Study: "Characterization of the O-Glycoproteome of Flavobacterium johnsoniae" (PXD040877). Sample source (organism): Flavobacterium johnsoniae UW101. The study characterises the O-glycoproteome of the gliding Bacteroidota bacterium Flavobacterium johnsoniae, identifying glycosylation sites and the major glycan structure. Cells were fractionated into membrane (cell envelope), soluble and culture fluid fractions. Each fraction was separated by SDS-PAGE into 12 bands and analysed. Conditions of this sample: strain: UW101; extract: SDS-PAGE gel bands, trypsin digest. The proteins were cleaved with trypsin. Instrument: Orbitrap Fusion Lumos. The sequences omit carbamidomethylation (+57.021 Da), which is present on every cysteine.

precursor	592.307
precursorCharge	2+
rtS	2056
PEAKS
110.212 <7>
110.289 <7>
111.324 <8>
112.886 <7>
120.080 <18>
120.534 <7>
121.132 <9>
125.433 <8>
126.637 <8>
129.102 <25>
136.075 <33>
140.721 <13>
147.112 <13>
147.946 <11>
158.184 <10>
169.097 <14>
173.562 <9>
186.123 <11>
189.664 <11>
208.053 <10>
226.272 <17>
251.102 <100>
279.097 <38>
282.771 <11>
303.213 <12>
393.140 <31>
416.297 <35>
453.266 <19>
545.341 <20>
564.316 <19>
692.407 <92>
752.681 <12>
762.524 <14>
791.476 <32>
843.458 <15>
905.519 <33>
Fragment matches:
147.112,y1 +K
303.213,y2 +R
416.297,y3 +L
545.341,y4 +E
692.407,y5 +F
791.476,y6 +V
905.519,y7 +N
453.266,y7^2
279.097,b2 +DY
393.140,b3 +N
129.102,y1-H2O
251.102,a2
120.080,imm. F
136.075,imm. Y
What it could be: {"DYNVFELRK": 0.99}
Elemental formula: C54H82N14O16
Bond coverage: 7 of 8
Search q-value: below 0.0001
Protein's organism: Flavobacterium johnsoniae
Observed mass: 1182.599 Da